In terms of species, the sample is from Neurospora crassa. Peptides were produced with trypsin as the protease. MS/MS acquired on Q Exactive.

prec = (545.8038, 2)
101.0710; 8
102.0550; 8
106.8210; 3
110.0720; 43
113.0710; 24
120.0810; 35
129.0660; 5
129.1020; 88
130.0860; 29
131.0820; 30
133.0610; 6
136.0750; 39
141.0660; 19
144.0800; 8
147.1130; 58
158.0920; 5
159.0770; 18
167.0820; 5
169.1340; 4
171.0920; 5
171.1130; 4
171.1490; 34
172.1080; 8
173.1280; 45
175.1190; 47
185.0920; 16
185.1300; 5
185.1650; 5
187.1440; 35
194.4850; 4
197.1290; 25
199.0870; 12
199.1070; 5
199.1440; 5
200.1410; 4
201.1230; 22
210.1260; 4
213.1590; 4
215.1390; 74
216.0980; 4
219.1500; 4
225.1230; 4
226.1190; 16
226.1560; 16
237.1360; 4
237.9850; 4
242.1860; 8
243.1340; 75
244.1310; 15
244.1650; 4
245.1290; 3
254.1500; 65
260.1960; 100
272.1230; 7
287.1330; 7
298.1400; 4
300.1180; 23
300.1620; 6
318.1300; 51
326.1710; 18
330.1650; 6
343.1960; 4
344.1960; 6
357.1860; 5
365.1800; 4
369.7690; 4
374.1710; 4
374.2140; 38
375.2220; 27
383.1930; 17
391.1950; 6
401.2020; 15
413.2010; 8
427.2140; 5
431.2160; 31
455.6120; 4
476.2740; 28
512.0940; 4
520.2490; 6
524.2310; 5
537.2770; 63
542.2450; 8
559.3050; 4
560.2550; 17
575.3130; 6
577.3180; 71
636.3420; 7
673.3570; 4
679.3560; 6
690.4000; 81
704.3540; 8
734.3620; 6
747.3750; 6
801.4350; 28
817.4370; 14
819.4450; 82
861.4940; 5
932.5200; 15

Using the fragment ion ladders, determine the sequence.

In neutral form, the 2+ precursor at m/z 545.8038 has a mass of 1089.593 Da.

y-ion ladder, read starting at the C-terminus, from H2O plus a proton (19.018):
y1 147.1130: +128.0952 = K
y2 260.1960: +113.0830 = L/I
y3 375.2220: +115.0260 = D
y4 476.2740: +101.0520 = T
y5 577.3180: +101.0440 = T
y6 690.4000: +113.0820 = L/I
y7 819.4450: +129.0450 = E
y8 932.5200: +113.0750 = L/I
Remaining mass between the last y ion and MH+: 158.08 = maybe A + S, or G + T; order not shown

Start at 1.007 (a proton) and follow the b series from the N-terminus:
b2 159.0770: +158.0697 = maybe A + S, or G + T; order not shown
b4 401.2020: +242.1250 = maybe E + L/I, or K + N; order not shown

Partial sequence: <158.0697>LELTTDLK. Leu and Ile weigh the same, so both are written L.

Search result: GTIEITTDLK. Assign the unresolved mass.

158.0697 = GT (calculated 158.069)
Calculated mass 1089.592 Da; observed 1089.593 Da.

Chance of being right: 0.99
Assignments: 147.1130 -> y1 | 260.1960 -> y2 | 375.2220 -> y3 | 476.2740 -> y4 | 577.3180 -> y5 | 690.4000 -> y6 | 819.4450 -> y7 | 932.5200 -> y8 | 159.0770 -> b2 | 401.2020 -> b4 | 129.1020 -> y1-H2O | 130.0860 -> y1-NH3 | 242.1860 -> y2-H2O | 559.3050 -> y5-H2O | 801.4350 -> y7-H2O | 141.0660 -> b2-H2O | 254.1500 -> b3-H2O | 383.1930 -> b4-H2O | 131.0820 -> a2 | 244.1650 -> a3 | 300.1180 -> TTD-H2O internal | 318.1300 -> TTD internal | 330.1650 -> TDL internal | 431.2160 -> ITTD internal | 102.0550 -> imm(E)